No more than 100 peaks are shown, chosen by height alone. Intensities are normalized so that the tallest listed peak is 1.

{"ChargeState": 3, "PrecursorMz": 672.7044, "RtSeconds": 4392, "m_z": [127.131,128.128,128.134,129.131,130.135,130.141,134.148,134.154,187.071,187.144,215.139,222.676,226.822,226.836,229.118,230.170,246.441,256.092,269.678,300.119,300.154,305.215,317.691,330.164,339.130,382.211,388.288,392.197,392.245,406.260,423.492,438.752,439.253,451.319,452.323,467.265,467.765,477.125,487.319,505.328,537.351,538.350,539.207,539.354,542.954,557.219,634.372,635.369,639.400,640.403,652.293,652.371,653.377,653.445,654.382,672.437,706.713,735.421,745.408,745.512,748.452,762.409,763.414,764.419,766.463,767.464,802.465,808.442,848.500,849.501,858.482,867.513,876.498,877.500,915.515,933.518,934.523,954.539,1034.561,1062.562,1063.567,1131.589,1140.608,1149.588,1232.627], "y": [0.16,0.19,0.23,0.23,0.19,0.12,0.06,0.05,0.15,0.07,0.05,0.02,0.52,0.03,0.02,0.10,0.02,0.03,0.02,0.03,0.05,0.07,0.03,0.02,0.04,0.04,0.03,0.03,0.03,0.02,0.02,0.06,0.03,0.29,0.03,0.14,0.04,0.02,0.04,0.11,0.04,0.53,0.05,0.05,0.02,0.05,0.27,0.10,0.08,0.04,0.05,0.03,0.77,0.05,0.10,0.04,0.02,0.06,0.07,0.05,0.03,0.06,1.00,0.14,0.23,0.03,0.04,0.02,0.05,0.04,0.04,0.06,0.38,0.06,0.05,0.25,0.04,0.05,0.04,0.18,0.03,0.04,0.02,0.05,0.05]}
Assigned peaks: 127.131 (reporter ion), 128.128 (reporter ion), 128.134 (reporter ion), 129.131 (reporter ion), 130.135 (reporter ion), 130.141 (reporter ion), 134.148 (reporter ion), 134.154 (reporter ion), 187.071 (internal GE), 187.144 (internal TL-CO), 215.139 (internal TL), 229.118 (internal LD), 269.678 (y2++), 300.154 (internal ELG), 305.215 (tag ion), 330.164 (internal TLD), 392.245 (b1), 451.319 (y1), 452.323 (y1 M+1), 487.319 (b2-H2O), 505.328 (b2), 538.350 (y2), 539.354 (y2 M+1), 634.372 (b3), 635.369 (y3-H2O), 653.377 (y3), 654.382 (y3 M+1), 735.421 (a4), 745.408 (b4-H2O), 748.452 (y4-H2O), 763.414 (b4), 764.419 (b4 M+1), 766.463 (y4), 767.464 (y4 M+1), 848.500 (a5), 849.501 (a5 M+1), 858.482 (b5-H2O), 867.513 (y5), 876.498 (b5), 877.500 (b5 M+1), 915.515 (b6-H2O), 933.518 (b6), 934.523 (b6 M+1), 954.539 (y6), 1034.561 (a7), 1062.562 (b7), 1063.567 (b7 M+1), 1131.589 (b8-H2O), 1140.608 (y8), 1149.588 (b8), 1232.627 (b9-H2O)
Candidate peptides:
* [TMTpro]-SLEELGESTLDSK[TMTpro] (confidence 0.99)
Chemical formula: C74[13C]14H148N16[15N]4O32; Monoisotopic mass: 2015.0920 Da; Error: -0.3 ppm; Bond coverage: 12 of 12; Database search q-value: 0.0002; From protein: Uncharacterized protein (Bd0155, Q6MRD3)

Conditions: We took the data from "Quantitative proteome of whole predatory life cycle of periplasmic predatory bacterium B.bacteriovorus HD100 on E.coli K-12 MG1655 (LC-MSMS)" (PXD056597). Organism of origin: Bdellovibrio bacteriovorus HD100. The sample: strain: HD100 and K-12 MG1655; material: cell pellet; genotype: wild type; medium: Ca/HEPES buffer. Proteins were cut into peptides with trypsin. MS instrument: Orbitrap Fusion Lumos.